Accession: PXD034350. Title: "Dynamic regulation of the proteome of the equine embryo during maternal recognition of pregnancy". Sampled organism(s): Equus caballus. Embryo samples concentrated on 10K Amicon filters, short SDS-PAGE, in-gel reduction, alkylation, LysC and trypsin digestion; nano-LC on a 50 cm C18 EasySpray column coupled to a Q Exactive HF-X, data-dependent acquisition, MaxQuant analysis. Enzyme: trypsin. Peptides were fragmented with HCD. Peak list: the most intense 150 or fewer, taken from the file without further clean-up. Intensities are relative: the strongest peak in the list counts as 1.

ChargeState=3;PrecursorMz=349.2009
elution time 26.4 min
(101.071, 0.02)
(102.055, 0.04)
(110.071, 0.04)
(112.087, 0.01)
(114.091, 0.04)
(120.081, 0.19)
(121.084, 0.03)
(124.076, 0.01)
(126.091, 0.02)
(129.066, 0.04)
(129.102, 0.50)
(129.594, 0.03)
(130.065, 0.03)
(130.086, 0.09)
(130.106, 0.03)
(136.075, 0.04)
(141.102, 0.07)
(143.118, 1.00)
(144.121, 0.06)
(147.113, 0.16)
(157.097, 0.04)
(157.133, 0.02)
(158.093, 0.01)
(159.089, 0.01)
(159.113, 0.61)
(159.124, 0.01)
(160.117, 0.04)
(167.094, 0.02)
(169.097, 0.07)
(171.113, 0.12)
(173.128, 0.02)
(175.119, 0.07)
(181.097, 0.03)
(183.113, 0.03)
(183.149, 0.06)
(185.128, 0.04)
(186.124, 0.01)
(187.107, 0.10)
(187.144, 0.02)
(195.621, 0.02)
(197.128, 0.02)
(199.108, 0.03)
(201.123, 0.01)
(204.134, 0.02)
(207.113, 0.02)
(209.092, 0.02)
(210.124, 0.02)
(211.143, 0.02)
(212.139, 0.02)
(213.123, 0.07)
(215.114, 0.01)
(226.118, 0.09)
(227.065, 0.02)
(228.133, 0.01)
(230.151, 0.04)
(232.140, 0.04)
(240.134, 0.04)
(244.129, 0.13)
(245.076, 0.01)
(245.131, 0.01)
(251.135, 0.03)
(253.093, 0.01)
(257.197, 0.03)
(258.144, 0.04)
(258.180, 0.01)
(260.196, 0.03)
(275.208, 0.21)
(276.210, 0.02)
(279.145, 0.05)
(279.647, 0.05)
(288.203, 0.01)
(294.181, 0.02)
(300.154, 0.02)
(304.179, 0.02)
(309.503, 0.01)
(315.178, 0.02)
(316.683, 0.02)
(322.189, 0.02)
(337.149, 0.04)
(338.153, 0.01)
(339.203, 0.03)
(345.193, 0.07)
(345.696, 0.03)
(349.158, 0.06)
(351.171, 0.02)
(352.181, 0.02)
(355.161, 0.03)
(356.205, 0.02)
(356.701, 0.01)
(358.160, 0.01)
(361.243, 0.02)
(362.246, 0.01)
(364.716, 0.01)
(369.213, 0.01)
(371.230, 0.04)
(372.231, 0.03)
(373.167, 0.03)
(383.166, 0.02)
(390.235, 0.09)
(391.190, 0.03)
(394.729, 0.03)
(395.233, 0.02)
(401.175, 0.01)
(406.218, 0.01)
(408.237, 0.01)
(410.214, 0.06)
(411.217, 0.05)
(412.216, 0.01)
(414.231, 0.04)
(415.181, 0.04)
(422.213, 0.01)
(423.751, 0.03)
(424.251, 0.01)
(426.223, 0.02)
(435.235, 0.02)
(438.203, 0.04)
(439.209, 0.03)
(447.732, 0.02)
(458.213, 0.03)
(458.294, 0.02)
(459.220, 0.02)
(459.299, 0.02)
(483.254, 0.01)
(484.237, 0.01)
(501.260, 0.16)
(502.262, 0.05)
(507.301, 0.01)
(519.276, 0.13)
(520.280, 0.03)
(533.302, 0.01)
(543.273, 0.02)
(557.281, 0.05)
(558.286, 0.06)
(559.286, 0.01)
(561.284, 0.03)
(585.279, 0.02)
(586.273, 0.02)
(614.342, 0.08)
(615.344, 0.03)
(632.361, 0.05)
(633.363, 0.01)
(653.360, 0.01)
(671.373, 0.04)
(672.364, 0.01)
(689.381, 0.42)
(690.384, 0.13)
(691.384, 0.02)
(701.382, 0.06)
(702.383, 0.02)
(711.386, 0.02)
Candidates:
#1 (+57.02)-LSVGLEDKK (fairly confident, 90%)
Modifications: carbamidomethylation on the N-terminus | Molecular formula: C45H80N12O16 | Precursor error: -0.6 ppm | Bonds covered: 8 of 8 | Precursor neutral mass: 1044.581 Da | Residues the ladder does not order: none
Fragment matches: a1 = 143.118, y1-H2O = 129.102, y6 = 689.381, y2 = 275.208, y1 = 147.113, y6 isotope = 690.384, y4 = 519.276, internal-DK = 244.129, b1 = 171.113, y3-NH3^2 = 187.107, y1-NH3 = 130.086, y3 = 390.235, y6^2 = 345.193, a1 isotope = 144.121, y5 = 632.361, internal-GLED = 415.181, b2-H2O = 240.134, internal-VG = 157.097, b2 = 258.144, y6-H2O = 671.373, immonium E = 102.055, a2 = 230.151, b4 = 414.231, y6^2 isotope = 345.696, y7^2 = 394.729, y2-H2O = 257.197, y4 isotope = 520.280, b3-H2O = 339.203, y2-NH3^2 = 129.594, y4-H2O^2 = 251.135, y5^2 = 316.683, y7^2 isotope = 395.233, internal-GLE = 300.154, y2 isotope = 276.210, y3^2 = 195.621, y6 2nd isotope = 691.384, internal-ED-H2O = 227.065, y5 isotope = 633.363, internal-ED = 245.076, internal-DK isotope = 245.131, internal-LED = 358.160, y2-NH3 = 258.180